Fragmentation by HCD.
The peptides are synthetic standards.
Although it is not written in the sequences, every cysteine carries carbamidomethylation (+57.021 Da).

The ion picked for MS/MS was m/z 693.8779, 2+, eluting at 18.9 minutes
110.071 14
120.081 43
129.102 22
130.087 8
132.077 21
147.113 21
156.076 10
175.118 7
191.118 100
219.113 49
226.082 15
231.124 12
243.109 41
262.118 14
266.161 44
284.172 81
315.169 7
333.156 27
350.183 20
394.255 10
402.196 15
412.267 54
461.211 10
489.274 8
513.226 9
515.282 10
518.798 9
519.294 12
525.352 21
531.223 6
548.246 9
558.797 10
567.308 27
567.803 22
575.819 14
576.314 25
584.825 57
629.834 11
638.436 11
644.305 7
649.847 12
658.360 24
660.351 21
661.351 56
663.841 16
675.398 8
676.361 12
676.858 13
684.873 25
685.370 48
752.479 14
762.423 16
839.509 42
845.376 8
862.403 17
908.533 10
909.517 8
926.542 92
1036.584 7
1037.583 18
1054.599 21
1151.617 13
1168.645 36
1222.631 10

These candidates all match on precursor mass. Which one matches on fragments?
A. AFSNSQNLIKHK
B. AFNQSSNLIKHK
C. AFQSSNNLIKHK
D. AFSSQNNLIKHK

AFNQSSNLIKHK (B).

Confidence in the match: 99%
Identified fragments:
- imm(H), 110.071
- imm(F), 120.081
- y1-H2O, 129.102
- y1-NH3, 130.087
- y1, 147.113
- a2, 191.118
- b2, 219.113
- int NQ, 243.109
- int FN, 262.118
- y2-H2O, 266.161
- y2, 284.172
- int SNL, 315.169
- b3, 333.156
- y3-H2O, 394.255
- int SSNL, 402.196
- y3, 412.267
- b4, 461.211
- y9-H2O 2+, 518.798
- y9-NH3 2+, 519.294
- y4, 525.352
- b5-NH3, 531.223
- b5, 548.246
- y10-H2O 2+, 575.819
- y10-NH3 2+, 576.314
- y10 2+, 584.825
- y5, 638.436
- y11-NH3 2+, 649.847
- y11 2+, 658.360
- p-H2O 2+, 684.873
- p-NH3 2+, 685.370
- y6, 752.479
- y7, 839.509
- b8-NH3, 845.376
- b8, 862.403
- y8-H2O, 908.533
- y8-NH3, 909.517
- y8, 926.542
- y9-H2O, 1036.584
- y9-NH3, 1037.583
- y9, 1054.599
- y10-NH3, 1151.617
- y10, 1168.645
- b11-H2O, 1222.631